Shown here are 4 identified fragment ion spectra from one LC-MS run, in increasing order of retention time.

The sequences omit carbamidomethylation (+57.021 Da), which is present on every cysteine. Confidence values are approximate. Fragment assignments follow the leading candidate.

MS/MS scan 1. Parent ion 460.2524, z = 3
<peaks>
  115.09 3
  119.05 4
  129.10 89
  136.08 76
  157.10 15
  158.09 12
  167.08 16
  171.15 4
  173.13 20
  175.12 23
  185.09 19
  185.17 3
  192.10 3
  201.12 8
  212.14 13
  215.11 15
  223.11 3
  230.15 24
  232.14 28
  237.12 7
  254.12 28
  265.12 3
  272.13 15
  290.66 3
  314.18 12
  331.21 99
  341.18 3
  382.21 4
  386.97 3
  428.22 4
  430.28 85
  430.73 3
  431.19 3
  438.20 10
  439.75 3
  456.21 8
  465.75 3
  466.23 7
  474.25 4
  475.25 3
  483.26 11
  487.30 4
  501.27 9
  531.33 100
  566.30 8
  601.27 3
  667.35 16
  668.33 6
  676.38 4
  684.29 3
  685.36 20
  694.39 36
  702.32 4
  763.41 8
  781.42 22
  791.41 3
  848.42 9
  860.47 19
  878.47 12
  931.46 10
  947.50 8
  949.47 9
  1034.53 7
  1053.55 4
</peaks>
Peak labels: y1 175.12, y2 232.14, y3 331.21, y4 430.28, y5 531.33, y6 694.39, y7 781.42, y8 878.47, y8++ 439.75, y9++ 483.26, b2 230.15, b5 501.27, b7 685.36, b8 848.42, b9 949.47, y1-NH3 158.09, y2-NH3 215.11, y3-NH3 314.18, y6-H2O 676.38, y7-H2O 763.41, y7-H2O++ 382.21, y8-H2O 860.47, y8-H2O++ 430.73, y9-H2O 947.50, y9-H2O++ 474.25, y10-H2O 1034.53, y11-H2O++ 566.30, b2-H2O 212.14, b6-H2O++ 290.66, b7-H2O 667.35, b7-NH3 668.33, b9-H2O 931.46, b9-H2O++ 466.23, internal VG-CO 129.10, internal VG 157.10, internal PS-H2O 167.08, internal TV-CO 173.13, internal PS 185.09, internal TV 201.12, internal YT-CO 237.12, internal PSS-H2O 254.12, internal YT 265.12, internal PSS 272.13, internal PSSPS 456.21, imm. Y 136.08
Interpretation: TKPSSPSYTVVGR
Probability correct: 90%
Alternative assignments: KTPSSPSYTVVGR (10%)

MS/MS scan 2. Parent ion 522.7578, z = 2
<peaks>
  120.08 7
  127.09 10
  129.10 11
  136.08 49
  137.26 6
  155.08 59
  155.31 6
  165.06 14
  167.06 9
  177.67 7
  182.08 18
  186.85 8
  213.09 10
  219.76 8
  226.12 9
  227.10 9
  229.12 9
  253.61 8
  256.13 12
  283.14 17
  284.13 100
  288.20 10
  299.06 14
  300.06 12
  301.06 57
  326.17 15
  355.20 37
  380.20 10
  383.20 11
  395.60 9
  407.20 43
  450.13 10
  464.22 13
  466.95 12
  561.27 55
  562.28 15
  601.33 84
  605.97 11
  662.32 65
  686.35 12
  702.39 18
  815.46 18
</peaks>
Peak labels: y1 182.08, y4 407.20, y5 464.22, y6 561.27, y7 662.32, b2 155.08, b3 284.13, b4 383.20, a2 127.09, a3 256.13, a4 355.20, internal PGA 226.12, internal PE 227.10, internal EV 229.12, internal GPGA 283.14, internal PEV 326.17, internal PGPGA 380.20, imm. Y 136.08
Interpretation: GPEVTPGPGAY
Probability correct: 99%

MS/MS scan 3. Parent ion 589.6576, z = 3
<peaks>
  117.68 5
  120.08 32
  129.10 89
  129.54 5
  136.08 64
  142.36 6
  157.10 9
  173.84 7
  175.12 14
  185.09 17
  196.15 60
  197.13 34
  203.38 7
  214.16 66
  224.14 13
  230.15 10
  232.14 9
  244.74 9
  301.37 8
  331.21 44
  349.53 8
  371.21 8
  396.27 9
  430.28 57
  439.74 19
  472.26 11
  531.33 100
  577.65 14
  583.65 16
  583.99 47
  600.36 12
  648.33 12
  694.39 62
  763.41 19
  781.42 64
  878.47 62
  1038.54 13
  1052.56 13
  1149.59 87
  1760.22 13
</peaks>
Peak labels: y1 175.12, y2 232.14, y3 331.21, y4 430.28, y5 531.33, y6 694.39, y7 781.42, y8 878.47, y8++ 439.74, y11 1149.59, y14++ 763.41, b2-H2O 224.14, b3-H2O 371.21, b4-H2O 472.26, b5-H2O 600.36, a2 214.16, parent-H2O+++ 583.65, parent-NH3+++ 583.99, internal VG-CO 129.10, internal VG 157.10, internal PS 185.09, internal TK 230.15, imm. F 120.08, imm. Y 136.08
Interpretation: QIFTKPSSPSYTVVGR
Probability correct: 99%

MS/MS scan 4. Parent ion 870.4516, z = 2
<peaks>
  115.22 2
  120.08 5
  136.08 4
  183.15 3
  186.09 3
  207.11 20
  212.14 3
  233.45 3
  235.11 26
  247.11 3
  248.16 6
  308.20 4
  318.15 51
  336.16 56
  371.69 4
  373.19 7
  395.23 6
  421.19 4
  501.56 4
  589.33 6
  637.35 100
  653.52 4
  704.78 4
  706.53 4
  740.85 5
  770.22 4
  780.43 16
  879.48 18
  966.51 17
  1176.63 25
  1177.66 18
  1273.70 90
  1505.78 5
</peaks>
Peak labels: y2 248.16, y3 395.23, y7 780.43, y8 966.51, y11 1273.70, y11++ 637.35, y13 1505.78, b2 235.11, b3 336.16, b3-H2O 318.15, a2 207.11, internal PPL 308.20, imm. F 120.08, imm. Y 136.08
Interpretation: AYTMPPLWGSQIFTK
Probability correct: 99%

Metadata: In terms of species, the sample is from Homo sapiens. Dissociation method: HCD.